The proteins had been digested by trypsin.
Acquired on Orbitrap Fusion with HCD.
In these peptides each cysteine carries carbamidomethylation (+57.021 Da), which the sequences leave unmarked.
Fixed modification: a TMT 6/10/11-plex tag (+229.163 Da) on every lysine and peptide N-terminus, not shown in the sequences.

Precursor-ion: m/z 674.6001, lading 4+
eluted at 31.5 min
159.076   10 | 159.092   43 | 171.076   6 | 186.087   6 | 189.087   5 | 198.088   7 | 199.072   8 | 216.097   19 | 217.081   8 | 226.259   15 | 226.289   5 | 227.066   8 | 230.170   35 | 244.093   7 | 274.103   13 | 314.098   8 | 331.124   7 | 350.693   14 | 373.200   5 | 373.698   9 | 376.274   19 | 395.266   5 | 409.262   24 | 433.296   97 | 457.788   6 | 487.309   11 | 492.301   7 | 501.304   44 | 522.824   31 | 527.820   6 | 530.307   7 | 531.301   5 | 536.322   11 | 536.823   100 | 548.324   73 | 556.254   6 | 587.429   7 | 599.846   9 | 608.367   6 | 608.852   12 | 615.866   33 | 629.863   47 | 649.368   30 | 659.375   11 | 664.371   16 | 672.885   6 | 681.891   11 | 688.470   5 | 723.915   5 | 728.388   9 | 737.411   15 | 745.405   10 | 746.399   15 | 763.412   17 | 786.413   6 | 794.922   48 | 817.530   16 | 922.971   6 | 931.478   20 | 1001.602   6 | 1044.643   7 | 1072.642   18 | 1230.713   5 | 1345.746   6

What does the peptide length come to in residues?
It contains 19 residues.

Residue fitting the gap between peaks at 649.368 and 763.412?
The peaks are 114.044 apart, matching asparagine (N) with residue mass 114.043.

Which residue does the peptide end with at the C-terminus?
Residue: lysine (K).

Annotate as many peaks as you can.
376.274: y1 +K, 433.296: y2 +G, 548.324: y3 +N(deam), 649.368: y4 +T, 763.412: y5 +N, 587.429: b1 +K, 688.470: b2 +T, 409.262: b3²⁺ +E, 457.788: b4²⁺ +P, 1001.602: b5 +S, 501.304: b5²⁺, 1072.642: b6 +A, 536.823: b6²⁺, 629.863: b7²⁺ +W, 1345.746: b8 +S, 737.411: b9²⁺ +Q, 794.922: b10²⁺ +D, 931.478: b13²⁺ +TGD, 531.301: y3-NH3, 745.405: y5-H2O, 373.200: y5-H2O²⁺, 373.698: y5-NH3²⁺, 492.301: b5-H2O²⁺, 527.820: b6-H2O²⁺, 664.371: b8-H2O²⁺, 786.413: b10-NH3²⁺, 1044.643: a6, 159.076: internal SA, 186.087: internal AN, 189.087: internal DT-CO, 198.088: internal SQ-H2O, 199.072: internal DT-H2O, 216.097: internal SQ, 217.081: internal DT, 244.093: internal QD, 274.103: internal DTG, 331.124: internal SQD, 159.092: imm. W, 230.170: tag ion

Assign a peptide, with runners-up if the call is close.
KTEPSAWSQDTGDANTN(deam)GK
Confidence in the match: 0.99
Other candidates: none found

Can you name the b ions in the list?
b1, b2, b3, b4, b5, b6, b7, b8, b9, b10 and b13.

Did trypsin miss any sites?
Missed sites: 1, after K1.

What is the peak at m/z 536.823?
At m/z 536.823: b6²⁺, corresponding to the first 6 residues (KTEPSA), charge 2+.